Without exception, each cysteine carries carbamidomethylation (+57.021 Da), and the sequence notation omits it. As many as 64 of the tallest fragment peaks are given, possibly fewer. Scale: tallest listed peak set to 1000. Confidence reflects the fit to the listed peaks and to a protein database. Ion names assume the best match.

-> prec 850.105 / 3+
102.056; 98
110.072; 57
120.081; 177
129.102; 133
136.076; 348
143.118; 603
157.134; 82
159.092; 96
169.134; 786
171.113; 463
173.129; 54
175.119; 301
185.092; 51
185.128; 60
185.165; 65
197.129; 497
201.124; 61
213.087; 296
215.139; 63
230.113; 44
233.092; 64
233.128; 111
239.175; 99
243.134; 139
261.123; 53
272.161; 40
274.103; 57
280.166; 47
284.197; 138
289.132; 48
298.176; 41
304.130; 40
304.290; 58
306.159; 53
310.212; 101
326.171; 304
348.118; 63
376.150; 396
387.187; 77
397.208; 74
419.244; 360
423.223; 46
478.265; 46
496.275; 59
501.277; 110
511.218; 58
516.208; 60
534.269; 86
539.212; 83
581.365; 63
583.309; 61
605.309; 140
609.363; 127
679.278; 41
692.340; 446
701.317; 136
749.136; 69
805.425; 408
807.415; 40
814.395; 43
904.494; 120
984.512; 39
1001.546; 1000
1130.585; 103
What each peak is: 175.119 = y1 +R, 306.159 = y2 +M, 419.244 = y3 +I, 534.269 = y4 +D, 605.309 = y5 +A, 692.340 = y6 +S, 805.425 = y7 +I, 904.494 = y8 +V, 1001.546 = y9 +P, 501.277 = y9++, 1130.585 = y10 +E, 171.113 = b2 +AV, 284.197 = b3 +L, 496.275 = b5 +PD, 609.363 = b6 +L, 984.512 = b9 +PYD, 289.132 = y2-NH3, 478.265 = b5-H2O, 143.118 = a2, 581.365 = a6, 157.134 = internal AL-CO, 169.134 = internal PV-CO, 173.129 = internal IS-CO, 185.092 = internal PD-CO, 185.128 = internal AL, 197.129 = internal PV, 201.124 = internal IS, 213.087 = internal PD, 215.139 = internal LE-CO, 233.128 = internal PY-CO, 243.134 = internal LE, 261.123 = internal PY, 272.161 = internal SAL, 274.103 = internal SAD, 310.212 = internal VLP, 326.171 = internal LPD, 376.150 = internal PYD, 387.187 = internal ISAD, 423.223 = internal PDLP, 539.212 = internal PYDY, 583.309 = internal PVISAD, 701.317 = internal PDLPYD, 102.056 = Imm-E, 136.076 = Imm-Y
Best match: AVLPDLPYDYSALEPVISADIMR
Match confidence: 0.99
Modified residues: none | Calculated mass: 2547.2931 Da | Bonds covered: 15 of 22 | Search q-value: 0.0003 | Measured neutral mass: 2547.293 Da | Stretches of unproven order: A1-V2, P4-D5, P7-D9, Y10-L13

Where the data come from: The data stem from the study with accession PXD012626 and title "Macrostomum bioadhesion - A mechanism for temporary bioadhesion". In terms of species, the sample is from Macrostomum lignano. Recorded for this sample: strain: DV1. Digestion: trypsin. The mass spectrometer used was Q Exactive, with HCD as the fragmentation method.